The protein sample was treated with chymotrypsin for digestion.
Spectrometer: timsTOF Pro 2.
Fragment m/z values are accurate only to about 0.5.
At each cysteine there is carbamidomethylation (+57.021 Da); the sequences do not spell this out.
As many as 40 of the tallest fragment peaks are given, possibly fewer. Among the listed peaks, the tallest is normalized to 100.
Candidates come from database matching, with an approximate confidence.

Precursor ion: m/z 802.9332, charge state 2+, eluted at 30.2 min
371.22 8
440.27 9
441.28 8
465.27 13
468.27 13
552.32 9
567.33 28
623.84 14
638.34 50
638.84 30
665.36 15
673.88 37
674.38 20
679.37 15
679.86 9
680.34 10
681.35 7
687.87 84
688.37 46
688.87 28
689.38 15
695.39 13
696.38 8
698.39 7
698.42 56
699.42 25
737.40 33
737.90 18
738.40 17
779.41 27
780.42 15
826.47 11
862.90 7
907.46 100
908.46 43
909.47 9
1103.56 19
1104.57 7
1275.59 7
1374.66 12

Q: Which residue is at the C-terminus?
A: L/I, that is, leucine or isoleucine.

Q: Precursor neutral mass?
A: 1603.852 Da, obtained as 2 × (m/z − 1.00728).

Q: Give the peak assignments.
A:
- 465.27: b4
- 552.32: b5
- 638.34: b12²⁺
- 680.34: b6
- 687.87: b13²⁺
- 698.42: y7
- 699.42: y7+i
- 737.40: b14²⁺ or y14-H2O²⁺
- 779.41: b7
- 780.42: b7+i
- 826.47: y8
- 907.46: b8
- 908.46: b8+i
- 1103.56: b10
- 1104.57: b10+i
- 1275.59: b12
- 1374.66: b13

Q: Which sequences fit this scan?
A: IDHVSQVQPVDGVVL
Confidence in the match: 0.99

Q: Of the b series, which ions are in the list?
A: b4, b5, b6, b7, b8, b10, b12 and b13.

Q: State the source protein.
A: S-arrestin (SAG, P10523), residues 36 to 50.

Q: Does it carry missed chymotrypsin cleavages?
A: The peptide contains none.

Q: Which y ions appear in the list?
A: y7 and y8.